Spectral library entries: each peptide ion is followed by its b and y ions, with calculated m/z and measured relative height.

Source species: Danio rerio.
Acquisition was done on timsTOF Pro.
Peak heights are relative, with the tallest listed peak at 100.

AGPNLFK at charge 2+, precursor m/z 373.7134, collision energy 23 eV
294.181(10) [y2]
407.265(36) [y3]
453.246(12) [b5]
521.308(100) [y4]
600.314(47) [b6]
618.361(74) [y5]
675.382(51) [y6]

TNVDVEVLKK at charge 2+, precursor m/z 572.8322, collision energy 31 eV
216.098(13) [b2]
275.208(21) [y2]
315.166(16) [b3]
388.292(39) [y3]
430.193(41) [b4]
487.360(36) [y4]
529.262(8) [b5]
616.403(68) [y5]
658.304(25) [b6]
715.471(70) [y6]
757.373(6) [b7]
830.498(100) [y7]
870.457(12) [b8]
929.567(38) [y8]
1043.609(6) [y9]

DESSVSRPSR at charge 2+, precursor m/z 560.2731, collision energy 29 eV
262.151(87) [y2]
332.109(31) [b3]
359.204(100) [y3]
419.141(81) [b4]
515.305(42) [y4]
602.337(52) [y5]
701.405(45) [y6]
761.342(66) [b7]
788.437(42) [y7]
858.395(85) [b8]
875.469(64) [y8]
945.427(63) [b9]

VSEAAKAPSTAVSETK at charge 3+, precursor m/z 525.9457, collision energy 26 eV
187.108(25) [b2]
248.160(24) [y2]
282.155(29) [y5^2]
316.150(44) [b3]
329.182(15) [b7^2]
368.198(8) [y7^2]
377.203(34) [y3]
377.708(52) [b8^2]
387.187(56) [b4]
458.225(81) [b5]
460.240(82) [y9^2]
464.235(96) [y4]
471.748(35) [b10^2]
495.759(52) [y10^2]
556.801(23) [b12^2]
559.806(67) [y11^2]
563.304(55) [y5]
586.320(37) [b6]
595.325(45) [y12^2]
630.843(44) [y13^2]
634.341(66) [y6]
657.357(37) [b7]
695.365(58) [y14^2]
735.388(30) [y7]
738.881(100) [y15^2]
822.420(15) [y8]
841.441(8) [b9]
919.473(17) [y9]
942.489(8) [b10]
990.510(17) [y10]
1118.605(25) [y11]
1260.679(19) [y13]

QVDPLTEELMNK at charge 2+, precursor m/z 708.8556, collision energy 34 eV
228.134(95) [b2]
261.156(81) [y2]
343.161(100) [b3]
392.196(71) [y3]
440.214(14) [b4]
505.280(14) [y4]
634.323(14) [y5]
763.365(78) [y6]
864.413(90) [y7]
977.497(65) [y8]
1074.550(56) [y9]
1156.555(14) [b10]
1189.577(16) [y10]
1270.598(17) [b11]

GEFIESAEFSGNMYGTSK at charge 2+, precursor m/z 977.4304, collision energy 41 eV
234.145(24) [y2]
334.140(20) [b3]
335.193(15) [y3]
392.214(40) [y4]
447.224(49) [b4]
555.277(55) [y5]
576.266(100) [b5]
663.298(32) [b6]
686.318(34) [y6]
734.336(19) [b7]
800.361(17) [y7]
857.382(19) [y8]
863.378(50) [b8]
944.414(16) [y9]
1010.447(26) [b9]
1091.483(39) [y10]
1097.479(28) [b10]
1220.525(8) [y11]
1268.543(9) [b12]
1291.562(30) [y12]
1378.594(17) [y13]
1507.637(17) [y14]

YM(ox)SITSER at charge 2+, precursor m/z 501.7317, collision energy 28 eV
304.162(59) [y2]
311.106(36) [b2]
391.194(73) [y3]
398.138(40) [b3]
492.241(100) [y4]
511.222(16) [b4]
605.325(13) [y5]
692.357(54) [y6]
839.393(24) [y7]

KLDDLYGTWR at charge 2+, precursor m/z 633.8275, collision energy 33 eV
357.213(14) [b3]
462.246(100) [y3]
472.240(11) [b4]
519.267(34) [y4]
585.324(29) [b5]
682.331(23) [y5]
748.388(50) [b6]
795.415(37) [y6]
805.409(16) [b7]
910.442(70) [y7]
1025.469(20) [y8]
1092.536(10) [b9]
1138.553(12) [y9]